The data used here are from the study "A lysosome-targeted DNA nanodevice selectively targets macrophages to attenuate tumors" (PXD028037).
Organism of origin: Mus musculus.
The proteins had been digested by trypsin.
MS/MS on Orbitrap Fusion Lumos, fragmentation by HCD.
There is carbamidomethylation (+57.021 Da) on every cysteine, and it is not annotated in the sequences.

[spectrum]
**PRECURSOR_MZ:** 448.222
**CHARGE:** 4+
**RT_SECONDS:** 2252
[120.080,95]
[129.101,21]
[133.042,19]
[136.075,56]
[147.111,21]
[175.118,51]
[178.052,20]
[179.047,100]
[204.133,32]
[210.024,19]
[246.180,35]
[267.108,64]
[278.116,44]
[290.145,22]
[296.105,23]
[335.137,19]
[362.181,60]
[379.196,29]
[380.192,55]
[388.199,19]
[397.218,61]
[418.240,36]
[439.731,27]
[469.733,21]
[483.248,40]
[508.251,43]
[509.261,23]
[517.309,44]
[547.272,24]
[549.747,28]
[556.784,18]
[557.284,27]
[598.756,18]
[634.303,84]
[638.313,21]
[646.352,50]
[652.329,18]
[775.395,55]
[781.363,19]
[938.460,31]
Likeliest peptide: HELQANCYEKVKDR
Estimated probability: 0.98
PTMs: only the fixed ones; Calculated monoisotopic mass: 1788.8577 Da; Matched intensity: 30%; Cleavages seen: 7 of 13; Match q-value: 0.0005; Protein's organism: Mus musculus; Neutral mass: 1788.859 Da
Marked peaks: 133.042: Imm-C(cam) | 136.075: Imm-Y | 175.118: y(1) | 267.108: b(2) | 290.145: y(2) | 362.181: b(3)-18 | 380.192: b(3) | 418.240: y(3) | 508.251: b(4) | 517.309: y(4)